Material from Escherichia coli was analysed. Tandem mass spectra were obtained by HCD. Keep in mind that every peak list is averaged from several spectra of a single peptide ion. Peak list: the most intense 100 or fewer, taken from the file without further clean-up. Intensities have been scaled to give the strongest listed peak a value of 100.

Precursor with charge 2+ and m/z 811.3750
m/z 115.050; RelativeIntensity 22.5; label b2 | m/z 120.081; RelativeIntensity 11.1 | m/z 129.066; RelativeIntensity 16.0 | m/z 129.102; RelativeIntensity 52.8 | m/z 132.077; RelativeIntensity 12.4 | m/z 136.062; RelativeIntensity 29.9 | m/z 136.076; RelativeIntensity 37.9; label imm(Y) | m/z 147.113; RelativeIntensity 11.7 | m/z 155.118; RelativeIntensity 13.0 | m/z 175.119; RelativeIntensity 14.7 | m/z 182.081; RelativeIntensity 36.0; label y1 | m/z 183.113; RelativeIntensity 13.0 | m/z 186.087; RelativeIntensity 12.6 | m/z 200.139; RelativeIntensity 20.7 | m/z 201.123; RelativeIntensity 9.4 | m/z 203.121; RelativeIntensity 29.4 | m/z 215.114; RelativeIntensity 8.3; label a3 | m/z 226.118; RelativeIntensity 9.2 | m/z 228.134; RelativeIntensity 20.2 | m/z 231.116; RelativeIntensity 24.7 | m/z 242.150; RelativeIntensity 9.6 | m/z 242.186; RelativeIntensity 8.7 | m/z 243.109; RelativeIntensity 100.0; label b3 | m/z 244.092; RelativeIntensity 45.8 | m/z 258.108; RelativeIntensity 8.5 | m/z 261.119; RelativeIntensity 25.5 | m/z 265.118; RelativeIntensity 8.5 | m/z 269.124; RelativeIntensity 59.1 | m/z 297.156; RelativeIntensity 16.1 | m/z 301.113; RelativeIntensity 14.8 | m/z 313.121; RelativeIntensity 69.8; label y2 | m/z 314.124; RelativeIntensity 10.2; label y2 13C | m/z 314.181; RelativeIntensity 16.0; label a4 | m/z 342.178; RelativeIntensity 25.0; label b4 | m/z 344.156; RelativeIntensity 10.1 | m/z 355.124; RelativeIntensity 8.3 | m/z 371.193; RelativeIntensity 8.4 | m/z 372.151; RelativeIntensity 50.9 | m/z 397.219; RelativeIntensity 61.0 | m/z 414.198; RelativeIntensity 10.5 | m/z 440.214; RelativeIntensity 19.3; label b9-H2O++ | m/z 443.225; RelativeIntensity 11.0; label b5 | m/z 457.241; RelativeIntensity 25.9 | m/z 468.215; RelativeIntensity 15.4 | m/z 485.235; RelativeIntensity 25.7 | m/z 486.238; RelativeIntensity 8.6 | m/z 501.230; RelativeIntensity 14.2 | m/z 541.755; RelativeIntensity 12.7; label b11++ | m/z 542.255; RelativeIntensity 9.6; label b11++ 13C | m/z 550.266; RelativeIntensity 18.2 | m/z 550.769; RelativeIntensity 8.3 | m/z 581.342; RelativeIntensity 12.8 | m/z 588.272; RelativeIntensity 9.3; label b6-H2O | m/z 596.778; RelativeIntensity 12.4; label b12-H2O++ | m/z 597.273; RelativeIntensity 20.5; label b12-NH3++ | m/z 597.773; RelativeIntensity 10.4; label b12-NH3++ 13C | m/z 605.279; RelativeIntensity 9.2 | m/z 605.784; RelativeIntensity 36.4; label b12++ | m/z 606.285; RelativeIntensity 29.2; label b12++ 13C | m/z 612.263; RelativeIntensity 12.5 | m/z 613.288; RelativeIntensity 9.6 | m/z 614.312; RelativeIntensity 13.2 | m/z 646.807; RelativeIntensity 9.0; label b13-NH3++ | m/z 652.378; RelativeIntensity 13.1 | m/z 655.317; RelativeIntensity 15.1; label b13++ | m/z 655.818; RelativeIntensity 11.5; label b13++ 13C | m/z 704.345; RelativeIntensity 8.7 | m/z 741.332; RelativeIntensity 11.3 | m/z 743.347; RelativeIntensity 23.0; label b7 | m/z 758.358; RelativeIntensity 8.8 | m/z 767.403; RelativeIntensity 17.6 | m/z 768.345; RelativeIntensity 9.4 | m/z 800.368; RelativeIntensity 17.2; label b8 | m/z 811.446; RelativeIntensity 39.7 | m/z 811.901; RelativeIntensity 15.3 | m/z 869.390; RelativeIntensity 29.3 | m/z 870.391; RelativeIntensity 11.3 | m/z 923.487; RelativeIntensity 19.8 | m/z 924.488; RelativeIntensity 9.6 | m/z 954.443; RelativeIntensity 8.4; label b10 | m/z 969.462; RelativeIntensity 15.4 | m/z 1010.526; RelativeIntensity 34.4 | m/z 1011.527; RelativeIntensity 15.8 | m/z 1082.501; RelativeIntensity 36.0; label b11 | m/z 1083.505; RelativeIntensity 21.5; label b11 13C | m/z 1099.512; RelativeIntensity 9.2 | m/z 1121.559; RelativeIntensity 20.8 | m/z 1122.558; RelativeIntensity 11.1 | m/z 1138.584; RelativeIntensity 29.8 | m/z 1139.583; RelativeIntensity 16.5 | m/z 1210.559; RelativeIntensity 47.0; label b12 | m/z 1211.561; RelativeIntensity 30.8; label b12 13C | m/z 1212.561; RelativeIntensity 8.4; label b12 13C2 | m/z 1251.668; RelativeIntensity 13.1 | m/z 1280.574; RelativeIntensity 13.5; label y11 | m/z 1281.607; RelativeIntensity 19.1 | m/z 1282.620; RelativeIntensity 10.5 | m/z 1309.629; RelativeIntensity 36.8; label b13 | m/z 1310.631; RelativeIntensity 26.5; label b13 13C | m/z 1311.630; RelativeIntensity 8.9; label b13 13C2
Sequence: GGQVTYHGPGQQVMY
Certainty: high, 99%
Runners-up: none
Chemical formula: C71H104N20O22S
Matched intensity: 40%
Backbone bonds with an ion: 11 of 14
Order taken from the database: Y6-H7, P9-G10